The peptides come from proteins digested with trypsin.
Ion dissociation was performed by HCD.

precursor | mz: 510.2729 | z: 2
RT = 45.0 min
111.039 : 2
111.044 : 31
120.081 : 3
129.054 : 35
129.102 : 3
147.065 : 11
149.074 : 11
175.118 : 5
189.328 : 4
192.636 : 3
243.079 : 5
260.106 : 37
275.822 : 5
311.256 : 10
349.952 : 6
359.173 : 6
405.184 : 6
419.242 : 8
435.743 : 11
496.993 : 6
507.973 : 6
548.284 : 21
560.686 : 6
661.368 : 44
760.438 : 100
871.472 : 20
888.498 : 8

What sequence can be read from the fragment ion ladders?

The precursor appears at m/z 510.2729 with charge 2+; its neutral mass is 1018.531 Da.

y series (read from the C-terminus; start 19.018, water plus a proton):
y1 175.118: +156.100 = R
y3 419.242: +244.124 = a gap consistent with F + P, or L/I + M
y4 548.284: +129.042 = E
y5 661.368: +113.084 = L/I
y6 760.438: +99.070 = V
y7 888.498: +128.060 = Q
Interval from the last y ion to the full peptide (MH+): 131.04 = M

b ladder from the N-terminus, baseline proton = 1.007:
b2 260.106: +259.099 = a gap consistent with C(+57.02) + V, or M + Q
b3 359.173: +99.067 = V

Result: MQVLE[244.124]R, incomplete where a mass is shown. L is written for L/I.

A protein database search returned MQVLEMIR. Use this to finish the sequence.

MI accounts for the 244.124 gap (calc. 244.125).
Its calculated mass is 1018.530 Da, and the precursor gives 1018.531.

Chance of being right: 99%
Identified fragments: {"y1": 175.12, "b2-NH3": 243.08, "b2": 260.11, "b3": 359.17, "y3": 419.24, "y7-H2O²⁺": 435.74, "y4": 548.28, "y5": 661.37, "y6": 760.44, "y7-NH3": 871.47, "y7": 888.50}